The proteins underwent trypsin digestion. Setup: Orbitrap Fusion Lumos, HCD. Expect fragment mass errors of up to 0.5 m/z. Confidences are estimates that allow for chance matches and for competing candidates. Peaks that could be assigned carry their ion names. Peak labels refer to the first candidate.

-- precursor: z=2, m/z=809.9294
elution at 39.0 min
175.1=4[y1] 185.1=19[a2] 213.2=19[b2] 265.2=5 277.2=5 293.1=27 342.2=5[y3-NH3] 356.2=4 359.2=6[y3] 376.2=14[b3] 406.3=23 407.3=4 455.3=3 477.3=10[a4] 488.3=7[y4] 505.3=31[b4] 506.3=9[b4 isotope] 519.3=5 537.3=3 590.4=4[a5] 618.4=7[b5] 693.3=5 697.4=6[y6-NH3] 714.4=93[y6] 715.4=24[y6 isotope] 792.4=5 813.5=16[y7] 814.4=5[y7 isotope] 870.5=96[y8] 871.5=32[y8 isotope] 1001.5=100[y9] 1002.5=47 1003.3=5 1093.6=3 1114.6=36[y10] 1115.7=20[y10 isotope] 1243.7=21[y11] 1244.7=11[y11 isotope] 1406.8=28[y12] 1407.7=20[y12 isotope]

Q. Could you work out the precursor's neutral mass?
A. From (m/z − 1.00728) × 2 we get 1617.844 Da.

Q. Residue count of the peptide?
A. Its length is 14 residues.

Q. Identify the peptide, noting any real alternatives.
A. VIYEIMGVPEELAR, 99%